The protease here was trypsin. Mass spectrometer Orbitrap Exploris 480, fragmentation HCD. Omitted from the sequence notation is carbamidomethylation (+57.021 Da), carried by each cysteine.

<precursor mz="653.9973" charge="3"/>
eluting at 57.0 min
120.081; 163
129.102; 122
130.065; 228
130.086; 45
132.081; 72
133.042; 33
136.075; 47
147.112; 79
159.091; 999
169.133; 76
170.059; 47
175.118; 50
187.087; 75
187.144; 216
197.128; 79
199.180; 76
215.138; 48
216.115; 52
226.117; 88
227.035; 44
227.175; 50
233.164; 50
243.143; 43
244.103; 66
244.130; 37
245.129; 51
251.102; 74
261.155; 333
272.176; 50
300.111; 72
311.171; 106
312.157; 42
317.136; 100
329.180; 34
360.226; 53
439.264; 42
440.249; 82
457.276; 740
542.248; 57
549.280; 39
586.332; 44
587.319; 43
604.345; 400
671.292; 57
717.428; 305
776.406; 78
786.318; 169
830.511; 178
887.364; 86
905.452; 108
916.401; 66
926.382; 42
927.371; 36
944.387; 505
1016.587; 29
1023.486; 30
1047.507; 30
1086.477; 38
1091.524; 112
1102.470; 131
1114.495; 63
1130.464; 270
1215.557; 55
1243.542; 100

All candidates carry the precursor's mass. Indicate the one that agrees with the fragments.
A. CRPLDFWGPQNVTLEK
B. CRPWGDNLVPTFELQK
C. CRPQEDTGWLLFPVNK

The answer is C.

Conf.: very high, 99%
Peak identities:
120.081	Imm-F
129.102	y1-H2O
130.086	y1-NH3
133.042	a1
147.112	y1
159.091	Imm-W
169.133	PV-CO internal
197.128	PV internal
199.180	LL-CO internal
226.117	PQ internal
227.175	LL internal
243.143	y2-H2O
244.130	y2-NH3
245.129	FP internal
261.155	y2
300.111	b2-NH3
311.171	PVN internal
317.136	b2
360.226	y3
439.264	y4-H2O
440.249	y4-NH3
457.276	y4
542.248	b4
587.319	y5-NH3
604.345	y5
671.292	b5
717.428	y6
786.318	b6
830.511	y7
887.364	b7
926.382	b8-H2O
944.387	b8
1016.587	y8
1102.470	a9
1130.464	b9
1215.557	a10
1243.542	b10